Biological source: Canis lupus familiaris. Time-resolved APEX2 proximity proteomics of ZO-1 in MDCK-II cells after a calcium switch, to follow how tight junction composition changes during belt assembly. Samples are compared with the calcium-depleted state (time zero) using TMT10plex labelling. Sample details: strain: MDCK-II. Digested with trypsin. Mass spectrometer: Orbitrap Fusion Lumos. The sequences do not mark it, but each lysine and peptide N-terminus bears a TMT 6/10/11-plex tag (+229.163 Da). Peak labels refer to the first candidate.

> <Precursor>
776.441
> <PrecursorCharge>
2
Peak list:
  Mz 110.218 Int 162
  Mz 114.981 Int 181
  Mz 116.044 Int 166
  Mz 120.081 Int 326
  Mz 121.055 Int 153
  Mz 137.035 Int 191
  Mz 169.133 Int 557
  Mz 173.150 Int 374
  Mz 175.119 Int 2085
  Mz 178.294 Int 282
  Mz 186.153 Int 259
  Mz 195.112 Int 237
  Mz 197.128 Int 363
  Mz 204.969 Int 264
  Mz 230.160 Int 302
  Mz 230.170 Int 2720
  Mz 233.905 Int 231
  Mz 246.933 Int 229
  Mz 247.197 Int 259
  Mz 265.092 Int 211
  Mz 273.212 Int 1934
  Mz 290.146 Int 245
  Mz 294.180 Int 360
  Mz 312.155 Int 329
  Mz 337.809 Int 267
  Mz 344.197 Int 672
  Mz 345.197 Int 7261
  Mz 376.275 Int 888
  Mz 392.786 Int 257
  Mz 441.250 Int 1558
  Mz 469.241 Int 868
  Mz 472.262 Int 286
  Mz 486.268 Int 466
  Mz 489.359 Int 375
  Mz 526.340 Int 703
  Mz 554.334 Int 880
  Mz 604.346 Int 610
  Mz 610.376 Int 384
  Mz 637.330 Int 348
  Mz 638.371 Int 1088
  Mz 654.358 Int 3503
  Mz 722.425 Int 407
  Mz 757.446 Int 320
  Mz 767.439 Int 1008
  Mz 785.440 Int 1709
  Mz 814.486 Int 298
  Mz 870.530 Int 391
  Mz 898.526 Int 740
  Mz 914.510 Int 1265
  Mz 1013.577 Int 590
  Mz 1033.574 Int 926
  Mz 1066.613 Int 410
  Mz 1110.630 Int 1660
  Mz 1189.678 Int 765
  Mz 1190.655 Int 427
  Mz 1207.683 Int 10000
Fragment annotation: 120.081 is immonium F | 169.133 is internal PV-CO | 175.119 is y1 | 195.112 is internal PP | 197.128 is internal PV | 230.170 is intact tag | 290.146 is y2 | 294.180 is internal PPV | 312.155 is internal PVD | 344.197 is internal PVF | 345.197 is b1 | 441.250 is internal PPVF | 469.241 is y4-NH3 | 486.268 is y4 | 554.334 is internal PPVFI | 604.346 is y11++ | 610.376 is a4 | 637.330 is y6-NH3 | 638.371 is b4 | 654.358 is y6 | 757.446 is a5 | 767.439 is y7 | 785.440 is b5 | 870.530 is a6 | 898.526 is b6 | 914.510 is y8 | 1013.577 is y9 | 1066.613 is b8 | 1110.630 is y10 | 1189.678 is y11-H2O | 1190.655 is y11-NH3 | 1207.683 is y11
Putative peptide: DPPVFIPAPVDR
Match probability: 99%
PTMs: only the fixed ones; Protein's organism: Canis lupus; Order not fixed by the main ion series: P7-A8, P9-V10